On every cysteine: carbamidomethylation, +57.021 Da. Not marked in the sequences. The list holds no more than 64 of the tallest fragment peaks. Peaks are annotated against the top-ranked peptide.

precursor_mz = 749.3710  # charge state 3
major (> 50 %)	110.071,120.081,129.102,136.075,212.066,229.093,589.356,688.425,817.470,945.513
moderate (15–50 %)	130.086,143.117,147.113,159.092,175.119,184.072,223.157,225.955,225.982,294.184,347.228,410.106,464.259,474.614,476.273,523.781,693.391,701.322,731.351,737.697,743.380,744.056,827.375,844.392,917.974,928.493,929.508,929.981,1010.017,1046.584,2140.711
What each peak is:
147.113  y1
347.228  y3
476.273  y4
589.356  y5
688.425  y6
817.470  y7
945.513  y8
1046.584  y9
523.781  y9^2
229.093  b2
129.102  y1-H2O
130.086  y1-NH3
928.493  y8-NH3
464.259  y8-H2O^2
212.066  b2-NH3
743.380  precursor-H2O^3
Best match: NNEDLKLDEETQEVLESLK (very high)
Mods: none
Formula: C94H156N24O39
Calculated mass: 2245.0962 Da
Error: -2.2 ppm
Matched intensity: 51%
Bond coverage: 9 of 18

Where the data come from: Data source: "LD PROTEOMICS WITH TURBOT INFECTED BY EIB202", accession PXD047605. The sample analysed here came from Scophthalmus maximus. Recorded for this sample: material: liver lipid droplets; time: 48 hours post-injection; treatment: PBS injection (control). Enzyme used for proteolysis: trypsin. The instrument in this experiment was Q Exactive HF; ions were fragmented by HCD.